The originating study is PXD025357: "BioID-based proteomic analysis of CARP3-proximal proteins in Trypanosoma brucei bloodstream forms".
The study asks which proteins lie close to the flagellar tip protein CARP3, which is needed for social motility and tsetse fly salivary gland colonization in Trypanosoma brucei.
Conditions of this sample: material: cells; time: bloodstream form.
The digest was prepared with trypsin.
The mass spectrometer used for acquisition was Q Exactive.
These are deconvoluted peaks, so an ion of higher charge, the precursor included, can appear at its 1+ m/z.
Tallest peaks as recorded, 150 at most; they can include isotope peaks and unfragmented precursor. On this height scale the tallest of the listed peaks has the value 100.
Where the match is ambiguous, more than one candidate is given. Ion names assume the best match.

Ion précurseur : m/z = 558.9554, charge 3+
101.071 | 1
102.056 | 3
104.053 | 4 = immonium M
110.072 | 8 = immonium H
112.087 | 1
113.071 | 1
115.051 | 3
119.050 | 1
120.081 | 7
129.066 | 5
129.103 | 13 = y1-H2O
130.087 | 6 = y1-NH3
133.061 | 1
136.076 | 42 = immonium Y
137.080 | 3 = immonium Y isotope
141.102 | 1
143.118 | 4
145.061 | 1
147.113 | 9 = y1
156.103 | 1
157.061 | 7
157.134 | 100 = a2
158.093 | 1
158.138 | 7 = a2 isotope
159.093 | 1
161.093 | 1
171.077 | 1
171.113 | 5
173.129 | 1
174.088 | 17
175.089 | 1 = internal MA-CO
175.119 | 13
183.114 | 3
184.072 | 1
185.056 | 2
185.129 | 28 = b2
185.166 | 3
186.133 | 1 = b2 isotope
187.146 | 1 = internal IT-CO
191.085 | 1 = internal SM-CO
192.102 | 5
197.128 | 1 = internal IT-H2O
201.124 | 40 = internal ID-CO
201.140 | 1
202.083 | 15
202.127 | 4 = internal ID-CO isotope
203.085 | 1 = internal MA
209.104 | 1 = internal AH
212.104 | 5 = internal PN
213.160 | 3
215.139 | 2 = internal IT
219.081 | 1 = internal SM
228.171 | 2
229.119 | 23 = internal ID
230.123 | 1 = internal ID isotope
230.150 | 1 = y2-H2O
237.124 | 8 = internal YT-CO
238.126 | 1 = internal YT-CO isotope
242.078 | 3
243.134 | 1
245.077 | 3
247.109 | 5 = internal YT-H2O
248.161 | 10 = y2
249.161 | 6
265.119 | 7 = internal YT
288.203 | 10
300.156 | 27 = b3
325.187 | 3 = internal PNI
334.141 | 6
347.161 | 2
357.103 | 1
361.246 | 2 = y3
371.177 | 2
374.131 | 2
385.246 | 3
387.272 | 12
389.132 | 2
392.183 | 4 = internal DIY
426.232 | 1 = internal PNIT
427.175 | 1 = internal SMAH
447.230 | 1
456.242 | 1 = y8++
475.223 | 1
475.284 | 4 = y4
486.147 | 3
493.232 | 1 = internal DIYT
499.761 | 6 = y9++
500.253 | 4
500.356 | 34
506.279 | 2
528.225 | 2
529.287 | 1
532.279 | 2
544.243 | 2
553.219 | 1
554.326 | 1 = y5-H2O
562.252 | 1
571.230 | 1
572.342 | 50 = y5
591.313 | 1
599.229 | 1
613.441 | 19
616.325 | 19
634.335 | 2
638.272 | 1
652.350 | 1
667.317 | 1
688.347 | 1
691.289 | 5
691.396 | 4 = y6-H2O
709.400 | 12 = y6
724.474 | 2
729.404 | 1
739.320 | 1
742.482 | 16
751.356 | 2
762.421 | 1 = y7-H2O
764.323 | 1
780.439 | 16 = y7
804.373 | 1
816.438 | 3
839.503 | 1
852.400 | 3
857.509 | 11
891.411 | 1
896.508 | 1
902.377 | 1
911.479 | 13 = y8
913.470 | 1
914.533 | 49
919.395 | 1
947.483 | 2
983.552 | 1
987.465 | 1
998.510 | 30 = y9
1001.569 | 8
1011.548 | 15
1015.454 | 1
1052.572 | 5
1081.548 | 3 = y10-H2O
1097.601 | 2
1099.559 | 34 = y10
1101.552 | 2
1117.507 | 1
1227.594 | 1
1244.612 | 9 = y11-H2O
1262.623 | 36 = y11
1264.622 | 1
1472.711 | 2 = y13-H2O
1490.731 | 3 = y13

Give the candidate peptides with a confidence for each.
AIDIYTSMAHPNITK - secure, 99%

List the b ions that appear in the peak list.
b2 and b3.

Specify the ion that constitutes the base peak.
m/z 157.134 = a2; the first 2 residues (AI), charge 1+, minus CO.

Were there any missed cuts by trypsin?
Count: 0.